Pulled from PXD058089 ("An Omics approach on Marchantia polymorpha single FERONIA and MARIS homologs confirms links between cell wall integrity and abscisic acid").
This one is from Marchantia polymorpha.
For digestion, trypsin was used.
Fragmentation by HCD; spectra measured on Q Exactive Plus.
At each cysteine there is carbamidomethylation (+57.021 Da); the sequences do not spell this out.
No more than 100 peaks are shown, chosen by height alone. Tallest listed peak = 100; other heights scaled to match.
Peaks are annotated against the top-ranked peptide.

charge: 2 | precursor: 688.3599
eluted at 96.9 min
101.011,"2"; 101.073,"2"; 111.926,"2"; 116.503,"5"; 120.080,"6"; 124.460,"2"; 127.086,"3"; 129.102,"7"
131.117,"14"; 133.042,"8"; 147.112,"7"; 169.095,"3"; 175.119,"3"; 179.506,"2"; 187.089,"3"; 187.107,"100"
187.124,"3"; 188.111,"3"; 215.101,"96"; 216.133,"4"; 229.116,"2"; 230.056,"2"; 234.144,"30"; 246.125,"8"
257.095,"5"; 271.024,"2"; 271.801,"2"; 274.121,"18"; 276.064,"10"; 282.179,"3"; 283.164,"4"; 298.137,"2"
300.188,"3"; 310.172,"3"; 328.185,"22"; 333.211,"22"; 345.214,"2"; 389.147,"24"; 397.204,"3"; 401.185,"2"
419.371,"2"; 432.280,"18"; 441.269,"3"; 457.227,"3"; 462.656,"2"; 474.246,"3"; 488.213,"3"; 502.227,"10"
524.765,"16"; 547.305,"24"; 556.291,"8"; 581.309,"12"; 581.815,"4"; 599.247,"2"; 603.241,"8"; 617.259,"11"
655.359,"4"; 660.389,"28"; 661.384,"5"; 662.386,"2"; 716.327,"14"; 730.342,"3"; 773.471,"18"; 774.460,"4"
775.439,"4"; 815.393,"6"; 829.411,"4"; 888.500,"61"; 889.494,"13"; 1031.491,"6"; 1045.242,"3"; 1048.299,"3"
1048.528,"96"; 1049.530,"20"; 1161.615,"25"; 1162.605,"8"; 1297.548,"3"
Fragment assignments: y1 at 147.112, y2 at 234.144, y3 at 333.211, y4 at 432.280, y5 at 547.305, y6 at 660.389, y7 at 773.471, y8 at 888.500, y9 at 1048.528, y9++ at 524.765, y10 at 1161.615, y10++ at 581.309, b2 at 215.101, b3 at 328.185, b4 at 488.213, b5 at 603.241, b6 at 716.327, b7 at 829.411, y1-H2O at 129.102, y2-H2O at 216.133, b3-H2O at 310.172, a2 at 187.107, a3 at 300.188, internal DL at 229.116, internal IC-CO at 246.125, internal IC at 274.121, internal CD at 276.064, internal ICD at 389.147, internal LLDV at 441.269, internal DLLD at 457.227, internal ICDL at 502.227, immonium C(cam) at 133.042, a2 isotope at 188.111, y10++ isotope at 581.815, y9 isotope at 1049.530
Suggested sequence: DVICDLLDVVSK
Confidence: very high
Modifications: only the fixed ones; Precursor mass error: -0.9 ppm; Intensity explained: 81%; Bond coverage: 10 of 11; Source protein: alpha-L-fucosidase (Mp_5g23390, A0AAF6BLG5); Species: Marchantia polymorpha; Observed mass: 1374.705 Da; Order not fixed by the main ion series: D1-V2